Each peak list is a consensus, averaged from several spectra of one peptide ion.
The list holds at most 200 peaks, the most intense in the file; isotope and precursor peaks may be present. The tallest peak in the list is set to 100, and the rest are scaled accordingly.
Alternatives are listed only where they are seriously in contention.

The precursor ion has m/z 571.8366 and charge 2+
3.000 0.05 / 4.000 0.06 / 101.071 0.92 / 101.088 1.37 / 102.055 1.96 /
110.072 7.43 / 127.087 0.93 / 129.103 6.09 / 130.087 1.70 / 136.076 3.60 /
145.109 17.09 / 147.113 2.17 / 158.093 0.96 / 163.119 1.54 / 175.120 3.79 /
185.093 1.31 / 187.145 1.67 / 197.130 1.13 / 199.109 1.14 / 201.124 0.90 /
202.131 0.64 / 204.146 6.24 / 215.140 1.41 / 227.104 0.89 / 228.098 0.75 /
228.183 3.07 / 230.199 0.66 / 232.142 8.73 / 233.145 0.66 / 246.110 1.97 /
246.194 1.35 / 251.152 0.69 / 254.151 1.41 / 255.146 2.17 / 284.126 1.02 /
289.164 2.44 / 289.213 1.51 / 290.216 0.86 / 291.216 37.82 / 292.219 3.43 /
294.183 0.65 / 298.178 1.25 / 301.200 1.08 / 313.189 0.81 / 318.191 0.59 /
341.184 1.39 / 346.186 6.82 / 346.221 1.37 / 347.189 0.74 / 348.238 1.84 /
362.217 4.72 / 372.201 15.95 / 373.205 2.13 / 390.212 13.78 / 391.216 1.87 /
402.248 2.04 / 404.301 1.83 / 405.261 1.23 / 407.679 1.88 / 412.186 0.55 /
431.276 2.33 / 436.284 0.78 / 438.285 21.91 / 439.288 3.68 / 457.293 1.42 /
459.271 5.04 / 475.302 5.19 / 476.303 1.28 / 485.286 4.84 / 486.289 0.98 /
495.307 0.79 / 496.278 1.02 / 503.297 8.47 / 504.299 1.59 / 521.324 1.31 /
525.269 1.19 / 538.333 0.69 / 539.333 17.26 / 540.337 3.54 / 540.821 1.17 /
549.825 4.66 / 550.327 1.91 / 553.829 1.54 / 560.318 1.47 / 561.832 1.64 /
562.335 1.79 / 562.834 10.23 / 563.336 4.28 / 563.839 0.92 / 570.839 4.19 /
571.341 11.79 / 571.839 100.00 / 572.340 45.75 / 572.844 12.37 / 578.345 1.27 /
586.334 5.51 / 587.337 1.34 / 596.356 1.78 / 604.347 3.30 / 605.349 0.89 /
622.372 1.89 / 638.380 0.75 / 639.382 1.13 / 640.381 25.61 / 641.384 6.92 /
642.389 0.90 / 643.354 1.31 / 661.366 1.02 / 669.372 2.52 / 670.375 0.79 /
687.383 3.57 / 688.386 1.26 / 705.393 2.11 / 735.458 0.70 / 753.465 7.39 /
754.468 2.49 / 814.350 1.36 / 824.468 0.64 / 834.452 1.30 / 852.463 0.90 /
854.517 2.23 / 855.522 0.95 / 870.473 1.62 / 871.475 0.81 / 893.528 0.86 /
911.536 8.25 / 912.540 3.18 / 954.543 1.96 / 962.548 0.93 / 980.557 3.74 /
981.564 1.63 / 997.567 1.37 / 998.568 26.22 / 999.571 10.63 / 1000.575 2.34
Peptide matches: {"(itraq4)-SGTITTFK(itraq4)": "almost certain"}
Modified residues: an iTRAQ 4-plex tag on the N-terminus and an iTRAQ 4-plex tag on K8
Elemental formula: C46[13C]6H87N11[15N]2O15
Bond coverage: 7 of 7
Stretches of unproven order: none
Explained peaks: 145.109 -> tag ion; 187.145 -> internal TI-CO; 197.130 -> internal TI-H2O; 204.146 -> a1; 215.140 -> internal TI; 232.142 -> b1; 233.145 -> b1 isotope; 289.164 -> b2; 291.216 -> y1; 292.219 -> y1 isotope; 362.217 -> a3; 372.201 -> b3-H2O; 373.205 -> internal GTIT; 390.212 -> b3; 391.216 -> b3 isotope; 438.285 -> y2; 439.288 -> y2 isotope; 475.302 -> a4; 476.303 -> a4 isotope; 485.286 -> b4-H2O; 486.289 -> b4-H2O isotope; 503.297 -> b4; 504.299 -> b4 isotope; 521.324 -> y3-H2O; 539.333 -> y3; 540.337 -> y3 isotope; 562.834 -> precursor-H2O++; 563.336 -> precursor-H2O++ isotope; 563.839 -> precursor-H2O++ 2nd isotope; 571.839 -> precursor++; 572.340 -> precursor++ isotope; 572.844 -> precursor++ 2nd isotope; 586.334 -> b5-H2O; 587.337 -> b5-H2O isotope; 604.347 -> b5; 605.349 -> b5 isotope; 622.372 -> y4-H2O; 640.381 -> y4; 641.384 -> y4 isotope; 642.389 -> y4 2nd isotope; 687.383 -> b6-H2O; 688.386 -> b6-H2O isotope; 705.393 -> b6; 735.458 -> y5-H2O; 753.465 -> y5; 754.468 -> y5 isotope; 824.468 -> a7; 834.452 -> b7-H2O; 852.463 -> b7; 854.517 -> y6; 855.522 -> y6 isotope; 893.528 -> y7-H2O; 911.536 -> y7; 912.540 -> y7 isotope

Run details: Species sampled: Plasmodium falciparum. Frag. method: HCD.